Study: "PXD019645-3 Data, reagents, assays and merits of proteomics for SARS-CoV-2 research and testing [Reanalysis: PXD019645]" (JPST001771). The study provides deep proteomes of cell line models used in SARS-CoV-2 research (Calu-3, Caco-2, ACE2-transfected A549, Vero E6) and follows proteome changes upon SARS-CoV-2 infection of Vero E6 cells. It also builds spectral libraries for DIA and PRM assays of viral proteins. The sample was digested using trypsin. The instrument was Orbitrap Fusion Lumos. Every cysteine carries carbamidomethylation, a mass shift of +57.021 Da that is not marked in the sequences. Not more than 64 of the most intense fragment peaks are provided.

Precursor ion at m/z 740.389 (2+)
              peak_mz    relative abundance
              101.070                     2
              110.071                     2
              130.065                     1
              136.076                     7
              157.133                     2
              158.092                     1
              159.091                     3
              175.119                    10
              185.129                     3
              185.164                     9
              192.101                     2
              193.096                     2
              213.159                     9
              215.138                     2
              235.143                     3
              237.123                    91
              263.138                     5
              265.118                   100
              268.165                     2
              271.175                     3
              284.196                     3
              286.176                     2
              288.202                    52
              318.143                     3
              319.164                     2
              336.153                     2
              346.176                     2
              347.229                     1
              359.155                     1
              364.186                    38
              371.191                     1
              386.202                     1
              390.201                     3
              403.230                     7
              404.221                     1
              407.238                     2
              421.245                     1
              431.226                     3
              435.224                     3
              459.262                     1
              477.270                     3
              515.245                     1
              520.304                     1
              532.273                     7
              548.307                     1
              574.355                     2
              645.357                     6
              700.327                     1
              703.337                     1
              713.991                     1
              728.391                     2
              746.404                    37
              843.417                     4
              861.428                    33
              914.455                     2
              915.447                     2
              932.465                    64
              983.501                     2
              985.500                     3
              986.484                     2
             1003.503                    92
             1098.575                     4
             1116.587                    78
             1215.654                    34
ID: TYVLAADTLEDLR - very high, 99%
Modifications: none | Molecular formula: C65H106N16O23 | Calculated monoisotopic mass: 1478.7617 Da | Explained intensity: 94% | Observed mass: 1478.763 Da | Residues the ladder does not order: T1-Y2
Explained peaks:
- 136.076: imm Y
- 157.133: internal LA-28
- 158.092: y1-17
- 175.119: y1
- 185.129: internal LA
- 185.164: internal VL-28
- 213.159: internal VL
- 215.138: internal TL
- 235.143: internal YV-28
- 237.123: a2
- 263.138: internal YV
- 265.118: b2
- 271.175: y2-17
- 284.196: internal VLA
- 288.202: y2
- 346.176: b3-18
- 359.155: internal AADT
- 364.186: b3
- 371.191: internal LAAD
- 386.202: y3-17
- 403.230: y3
- 459.262: b4-18
- 477.270: b4
- 515.245: y4-17
- 532.273: y4
- 548.307: b5
- 645.357: y5
- 728.391: y6-18
- 746.404: y6
- 843.417: y7-18
- 861.428: y7
- 914.455: y8-18
- 915.447: y8-17
- 932.465: y8
- 985.500: y9-18
- 986.484: y9-17
- 1003.503: y9
- 1098.575: y10-18
- 1116.587: y10
- 1215.654: y11